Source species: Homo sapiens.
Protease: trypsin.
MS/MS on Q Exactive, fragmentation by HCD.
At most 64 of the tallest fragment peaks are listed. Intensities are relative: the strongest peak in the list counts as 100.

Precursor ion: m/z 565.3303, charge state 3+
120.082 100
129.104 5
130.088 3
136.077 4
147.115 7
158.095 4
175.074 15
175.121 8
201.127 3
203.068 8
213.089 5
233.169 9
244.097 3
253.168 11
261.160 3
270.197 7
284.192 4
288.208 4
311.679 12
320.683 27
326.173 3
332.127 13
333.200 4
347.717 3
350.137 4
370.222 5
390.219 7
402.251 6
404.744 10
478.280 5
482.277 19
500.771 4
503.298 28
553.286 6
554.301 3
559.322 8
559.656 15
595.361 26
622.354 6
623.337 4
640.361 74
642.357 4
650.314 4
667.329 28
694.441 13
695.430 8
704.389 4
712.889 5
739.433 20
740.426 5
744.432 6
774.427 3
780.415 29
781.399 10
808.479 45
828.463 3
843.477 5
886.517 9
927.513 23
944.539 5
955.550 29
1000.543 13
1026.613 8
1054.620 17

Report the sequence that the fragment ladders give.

Precursor m/z = 565.3303, charge = 3+, neutral mass = 1692.969 Da.

Reading from the C-terminal end, the y series starts at water plus a proton (19.018):
y1 175.121: +156.103 = R
y2 288.208: +113.087 = L/I
y3 402.251: +114.043 = N
y4 503.298: +101.047 = T
y5 640.361: +137.063 = H
y6 739.433: +99.072 = V
y7 886.517: +147.084 = F
y8 1000.543: +114.026 = N
Going from the last y ion to the whole peptide (MH+): 693.43 = a stretch of undetermined residues

b series read N-terminus first; origin at a proton (1.007):
b2 270.197: +269.190 = maybe L/I + R; order not shown
b4 482.277: +212.080 = maybe D + P; order not shown
b5 595.361: +113.084 = L/I
b6 694.441: +99.080 = V
b7 808.479: +114.038 = N
b8 955.550: +147.071 = F
b9 1054.620: +99.070 = V

So far the sequence reads (269.190 Da)(212.080 Da)LVNFVHTNLR, with masses in place of the unread parts. Each L may be isoleucine.

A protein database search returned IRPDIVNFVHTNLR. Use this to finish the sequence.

269.190: IR, 269.185 by calculation
212.080: PD, 212.080 by calculation
The whole peptide comes to 1692.942 Da, against 1692.969 measured.

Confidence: confident, 99%
Assignments: 120.082: F immonium | 640.361: y5 | 808.479: b7 | 955.550: b8 | 503.298: y4 | 320.683: y5++ | 595.361: b5 | 739.433: y6 | 482.277: b4 | 1054.620: b9 | 559.656: prec-NH3+++ | 1000.543: y8 | 694.441: b6 | 311.679: y5-H2O++ | 253.168: b2-NH3 | 404.744: b7++ | 886.517: y7 | 175.121: y1 | 559.322: prec-H2O+++ | 270.197: b2 | 402.251: y3 | 622.354: y5-H2O | 213.089: int PD | 478.280: b8++ | 712.889: y12++ | 370.222: y6++ | 288.208: y2 | 623.337: y5-NH3 | 500.771: y8++ | 158.095: y1-NH3 | 704.389: y12-NH3++ | 347.717: b6++ | 326.173: int PDI